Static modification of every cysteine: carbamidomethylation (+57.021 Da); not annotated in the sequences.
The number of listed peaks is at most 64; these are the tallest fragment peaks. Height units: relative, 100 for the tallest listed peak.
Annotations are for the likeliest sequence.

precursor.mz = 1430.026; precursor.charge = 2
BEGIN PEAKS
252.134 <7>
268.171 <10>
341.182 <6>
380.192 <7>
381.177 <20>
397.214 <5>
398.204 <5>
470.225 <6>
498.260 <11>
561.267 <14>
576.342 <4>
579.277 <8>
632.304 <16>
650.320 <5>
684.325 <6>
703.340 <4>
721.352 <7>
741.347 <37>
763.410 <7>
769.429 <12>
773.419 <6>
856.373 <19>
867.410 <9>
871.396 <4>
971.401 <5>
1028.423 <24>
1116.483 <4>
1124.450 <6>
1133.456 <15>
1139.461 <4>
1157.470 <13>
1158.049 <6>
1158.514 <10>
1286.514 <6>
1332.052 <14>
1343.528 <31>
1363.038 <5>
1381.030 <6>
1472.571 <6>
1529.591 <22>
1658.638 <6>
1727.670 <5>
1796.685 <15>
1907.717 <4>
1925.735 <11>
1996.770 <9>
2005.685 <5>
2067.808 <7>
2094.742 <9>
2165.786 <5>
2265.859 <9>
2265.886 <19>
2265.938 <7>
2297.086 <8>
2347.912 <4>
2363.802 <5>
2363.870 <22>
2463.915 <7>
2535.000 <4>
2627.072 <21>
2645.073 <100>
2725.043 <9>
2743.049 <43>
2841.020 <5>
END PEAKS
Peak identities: 741.35: y7 | 1343.53: y13 | 1028.42: y10 | 2363.87: y23-H3PO4 | 1529.59: y15 | 381.18: b4-NH3 | 856.37: y8 | 1157.47: y11 | 498.26: y4 | 268.17: y2 | 2094.74: y20-H3PO4 | 579.28: b6-NH3 | 721.35: b8-NH3 | 380.19: b4-H2O | 1286.51: y12 | 470.23: int(PTAAE) | 1658.64: y16 | 1472.57: y14 | 684.33: y6 | 341.18: int(PTAA) | 1381.03: parent-H3PO4^2 | 971.40: y9 | 2165.79: y21-H3PO4 | 1727.67: y17-H3PO4 | 650.32: b7-NH3 | 397.21: y3 | 398.20: b4 | 1139.46: y11-H2O
First choice: QPATPTAAES(+79.97)S(+79.97)EGEGEEGDDGGETESR(+6.02) (0.99)
Mods: phosphorylation on S10, phosphorylation on S11 and a heavy SILAC label on R27
Theoretical neutral mass: 2858.0384 Da
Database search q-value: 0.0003
Organism: Homo sapiens
Precursor neutral mass: 2858.037 Da
Order not shown by the fragments: Q1-T4, P5-S11, G22-E23, S26-R27

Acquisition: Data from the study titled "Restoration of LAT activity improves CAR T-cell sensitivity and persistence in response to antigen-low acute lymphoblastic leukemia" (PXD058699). Source species: Homo sapiens. The proteins underwent trypsin digestion. The instrument in this experiment was Q Exactive HF-X. Processing: isotope clusters collapsed and converted to charge 1; other peaks left as measured.